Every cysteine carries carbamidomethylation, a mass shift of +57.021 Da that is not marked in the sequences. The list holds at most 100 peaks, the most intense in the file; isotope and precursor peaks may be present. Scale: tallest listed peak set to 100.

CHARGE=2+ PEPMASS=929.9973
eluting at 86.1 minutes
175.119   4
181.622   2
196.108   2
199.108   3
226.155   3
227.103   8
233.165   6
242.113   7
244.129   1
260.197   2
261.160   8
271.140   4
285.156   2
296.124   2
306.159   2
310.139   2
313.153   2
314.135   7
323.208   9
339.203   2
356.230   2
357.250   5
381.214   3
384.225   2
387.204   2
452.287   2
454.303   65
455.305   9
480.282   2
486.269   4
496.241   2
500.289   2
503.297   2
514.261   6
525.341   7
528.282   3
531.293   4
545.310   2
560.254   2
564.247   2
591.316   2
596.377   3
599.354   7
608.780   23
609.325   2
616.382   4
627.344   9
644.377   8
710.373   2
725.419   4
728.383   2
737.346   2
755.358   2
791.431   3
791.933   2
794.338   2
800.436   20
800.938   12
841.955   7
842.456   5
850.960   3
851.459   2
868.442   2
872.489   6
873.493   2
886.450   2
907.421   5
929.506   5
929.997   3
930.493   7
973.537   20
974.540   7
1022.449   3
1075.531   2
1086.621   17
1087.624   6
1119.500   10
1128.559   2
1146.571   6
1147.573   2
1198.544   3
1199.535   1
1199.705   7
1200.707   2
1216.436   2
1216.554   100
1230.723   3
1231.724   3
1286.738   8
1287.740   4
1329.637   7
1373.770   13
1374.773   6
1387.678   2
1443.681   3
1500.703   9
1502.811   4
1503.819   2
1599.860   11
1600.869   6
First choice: GTTPESSLITFEAAPPKL (firm, 99%)
Theoretical neutral mass: 1857.9724 Da; Precursor error: +4.1 ppm; Source protein: Transmembrane protein 115 (Tmem115, G3H8B8); Residues: 334-351; Taxon: Cricetulus griseus; Precursor neutral mass: 1857.980 Da; Residues whose order the peaks leave open: G1-T2, K17-L18
Matched peaks: 454.303 is y4, 800.436 is y15^2, 973.537 is y9, 1086.621 is y10, 1373.770 is y13, 800.938 is y15^2 13C, 1599.860 is y15, 455.305 is y4 13C, 323.208 is internal PPK, 1286.738 is y12, 841.955 is y16-H2O^2, 930.493 is prec^2 13C, 242.113 is b3-H2O, 974.540 is y9 13C, 525.341 is y5, 314.135 is internal PES, 1199.705 is y11, 1374.773 is y13 13C, 1600.869 is y15 13C, 1087.624 is y10 13C, 872.489 is y8, 842.456 is y16-H2O^2 13C, 357.250 is y3, 725.419 is y7, 1502.811 is y14, 1287.740 is y12 13C, 791.431 is y15-H2O^2, 929.997 is prec^2, 850.960 is y16^2, 596.377 is y6, 1200.707 is y11 13C, 1503.819 is y14 13C, 851.459 is y16^2 13C, 755.358 is b8-H2O, 868.442 is b9-H2O, 873.493 is y8 13C, 1387.678 is b14-H2O, 296.124 is internal PES-H2O, 260.197 is y2, 791.933 is y15-H2O^2 13C, 886.450 is b9
Likely co-fragmented peptide: LFVGNLPPDITEEEMR/2 at m/z 930.47, with 175.119 is y1, 261.160 is b2, 306.159 is y2, 531.293 is b5, 564.247 is y4, 644.377 is b6, 794.338 is y6, 907.421 is y7, 1022.449 is y8, 1119.500 is y9, 1216.554 is y10, 1329.637 is y11, 1443.681 is y12, 1500.703 is y13

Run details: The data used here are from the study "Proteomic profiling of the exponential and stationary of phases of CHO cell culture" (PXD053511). The origin of the sample is Cricetulus griseus. Cells treated briefly with cycloheximide, pelleted, RIPA lysis with sonication, semi-automated SP3 tryptic digestion; nano-LC C18 (50 cm PepMap) 140 min gradient, Orbitrap Eclipse positive-mode DDA with HCD, Orbitrap MS2. Enzyme used for proteolysis: trypsin. Mass spectrometer: Orbitrap Eclipse. Fragmentation method: HCD.